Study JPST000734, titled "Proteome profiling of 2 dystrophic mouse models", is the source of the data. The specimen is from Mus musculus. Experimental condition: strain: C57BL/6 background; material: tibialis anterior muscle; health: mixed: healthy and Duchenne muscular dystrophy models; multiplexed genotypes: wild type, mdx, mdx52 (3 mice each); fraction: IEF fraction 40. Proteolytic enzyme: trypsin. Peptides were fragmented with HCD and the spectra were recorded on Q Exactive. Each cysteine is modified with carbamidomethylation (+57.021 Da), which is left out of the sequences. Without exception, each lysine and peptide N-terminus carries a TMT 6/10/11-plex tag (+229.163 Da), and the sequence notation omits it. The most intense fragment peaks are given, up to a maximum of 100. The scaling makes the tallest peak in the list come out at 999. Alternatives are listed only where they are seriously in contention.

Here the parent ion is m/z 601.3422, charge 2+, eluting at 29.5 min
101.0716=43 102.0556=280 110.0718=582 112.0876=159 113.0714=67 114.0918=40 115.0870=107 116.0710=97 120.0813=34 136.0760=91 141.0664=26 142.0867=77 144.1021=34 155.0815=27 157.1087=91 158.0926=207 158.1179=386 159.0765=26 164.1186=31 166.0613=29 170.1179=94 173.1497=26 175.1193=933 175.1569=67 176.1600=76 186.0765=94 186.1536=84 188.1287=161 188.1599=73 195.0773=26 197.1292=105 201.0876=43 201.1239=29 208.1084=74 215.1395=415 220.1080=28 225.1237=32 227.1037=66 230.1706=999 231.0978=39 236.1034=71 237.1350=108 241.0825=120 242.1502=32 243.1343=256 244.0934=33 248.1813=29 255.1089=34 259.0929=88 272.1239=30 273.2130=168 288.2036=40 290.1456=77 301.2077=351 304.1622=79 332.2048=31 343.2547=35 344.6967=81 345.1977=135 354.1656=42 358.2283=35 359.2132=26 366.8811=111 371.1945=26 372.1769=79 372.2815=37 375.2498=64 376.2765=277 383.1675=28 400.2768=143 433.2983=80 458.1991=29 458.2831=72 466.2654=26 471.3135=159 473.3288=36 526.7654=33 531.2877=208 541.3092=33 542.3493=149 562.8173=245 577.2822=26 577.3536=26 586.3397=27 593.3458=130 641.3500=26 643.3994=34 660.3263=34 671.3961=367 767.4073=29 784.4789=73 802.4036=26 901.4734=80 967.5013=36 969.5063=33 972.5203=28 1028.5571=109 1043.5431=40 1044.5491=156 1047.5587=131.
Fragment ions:
175.12,y1 +R
290.15,y2 +D
531.29,y4 +LQ
660.33,y5 +E
802.40,y7 +AA
901.47,y8 +V
301.21,b1 +A
400.28,b2 +V
471.31,b3 +A
542.35,b4 +A
671.40,b5 +E
784.48,b6 +L
157.11,y1-H2O
158.09,y1-NH3
273.21,a1
372.28,a2
643.40,a5
242.15,internal VAA
272.12,internal AAE
371.19,internal ELQ
101.07,Q immonium
102.06,E immonium
112.09,R-NH3 immonium
230.17,whole tag
Match: AVAAELQDR, 99%
Modified residues: only the fixed ones | Precursor error: +2.7 ppm | Protein's organism: Mus musculus | Observed mass: 1200.670 Da